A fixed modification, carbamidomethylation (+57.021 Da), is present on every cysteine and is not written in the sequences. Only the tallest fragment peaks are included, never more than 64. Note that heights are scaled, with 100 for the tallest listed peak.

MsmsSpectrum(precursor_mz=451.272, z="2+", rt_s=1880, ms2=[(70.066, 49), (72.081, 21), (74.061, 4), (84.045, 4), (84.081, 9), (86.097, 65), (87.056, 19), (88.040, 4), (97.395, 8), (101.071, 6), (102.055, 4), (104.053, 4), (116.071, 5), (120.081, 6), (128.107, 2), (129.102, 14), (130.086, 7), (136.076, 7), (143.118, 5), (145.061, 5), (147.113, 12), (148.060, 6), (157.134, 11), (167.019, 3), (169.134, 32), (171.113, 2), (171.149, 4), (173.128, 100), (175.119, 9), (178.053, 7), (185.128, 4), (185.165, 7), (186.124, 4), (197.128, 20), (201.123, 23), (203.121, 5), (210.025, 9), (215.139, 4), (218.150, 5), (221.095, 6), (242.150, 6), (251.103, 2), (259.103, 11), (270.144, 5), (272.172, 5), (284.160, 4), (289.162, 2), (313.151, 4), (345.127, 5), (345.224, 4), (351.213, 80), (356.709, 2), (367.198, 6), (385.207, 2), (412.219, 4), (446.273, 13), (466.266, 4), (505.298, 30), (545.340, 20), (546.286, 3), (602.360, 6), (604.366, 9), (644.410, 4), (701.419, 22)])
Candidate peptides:
* SIPVSTVAK [98%]
PTMs: none
Calculated mass: 900.5280 Da
Share of listed intensity explained: 67%
Cleavages seen: 5 of 8
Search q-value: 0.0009
Measured neutral mass: 900.529 Da
Ion assignments:
70.066  P immonium
72.081  V immonium
74.061  T immonium
84.081  K-NH3 immonium
86.097  L/I immonium
129.102  y1-H2O+
130.086  y1-NH3+
143.118  int VA-CO
147.113  y1+
169.134  int PV-CO
171.113  int VA
173.128  a2+
197.128  int PV
201.123  b2+
218.150  y2+
284.160  int PVS
351.213  y7++
385.207  int PVST
466.266  b5-H2O+
505.298  y5+
604.366  y6+
701.419  y7+
Apparently also in the isolation window: SGNVVTGIR, 2+, precursor 451.76. Ions: b2+ 145.061, y1+ 175.119, b3+ 259.103, y3+ 345.224, y4+ 446.273, y5+ 545.340, y6+ 644.410

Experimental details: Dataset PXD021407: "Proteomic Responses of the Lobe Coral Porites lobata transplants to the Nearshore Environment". Source species: Porites lobata. The sample: material: coral fragment; extract: host S9 post-mitochondrial protein fraction, tryptic digest. enzyme=trypsin. Run on Q Exactive, fragmented with HCD.